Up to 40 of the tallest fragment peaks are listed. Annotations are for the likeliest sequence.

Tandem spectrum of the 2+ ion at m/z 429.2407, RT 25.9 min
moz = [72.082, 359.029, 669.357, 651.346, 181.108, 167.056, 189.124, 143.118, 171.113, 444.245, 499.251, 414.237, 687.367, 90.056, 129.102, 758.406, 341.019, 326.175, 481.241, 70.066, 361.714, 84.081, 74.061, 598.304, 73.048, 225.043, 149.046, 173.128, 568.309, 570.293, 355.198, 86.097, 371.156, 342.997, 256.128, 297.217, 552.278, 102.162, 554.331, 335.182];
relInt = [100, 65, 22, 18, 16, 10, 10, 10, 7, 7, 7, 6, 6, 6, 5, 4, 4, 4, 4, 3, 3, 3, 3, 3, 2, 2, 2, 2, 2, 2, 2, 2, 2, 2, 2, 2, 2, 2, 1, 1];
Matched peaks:
90.056  y_1 +A
189.124  y_2 +V
444.245  y_5 +PGT
687.367  y_7 +KD
758.406  y_8 +A
171.113  b_2 +VA
414.237  b_4 +KD
568.309  b_6 +PG
669.357  b_7 +T
335.182  b_7^2+
651.346  b_7-H2O
326.175  b_7-H2O^2+
143.118  a_2
256.128  int(PGT)
355.198  int(PGTV)
371.156  int(DPGT)
70.066  immonium P
72.082  immonium V
74.061  immonium T
84.081  immonium K-NH3
Best hit: VAKDPGTVA
Confidence: 99%
Calculated mass: 856.4654 Da; Precursor error: +1.6 ppm; Bonds covered: 6 of 8; Observed mass: 856.467 Da; Order not fixed by the main ion series: K3-D4, P5-G6

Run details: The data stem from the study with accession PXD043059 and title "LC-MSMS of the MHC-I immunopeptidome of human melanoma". The sample is from Homo sapiens. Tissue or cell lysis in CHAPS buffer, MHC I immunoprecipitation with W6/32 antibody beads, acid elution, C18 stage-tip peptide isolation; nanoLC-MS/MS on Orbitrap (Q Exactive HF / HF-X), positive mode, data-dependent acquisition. Recorded for this sample: extract: MHC class I immunoprecipitated peptides. The peptides were measured without protease digestion.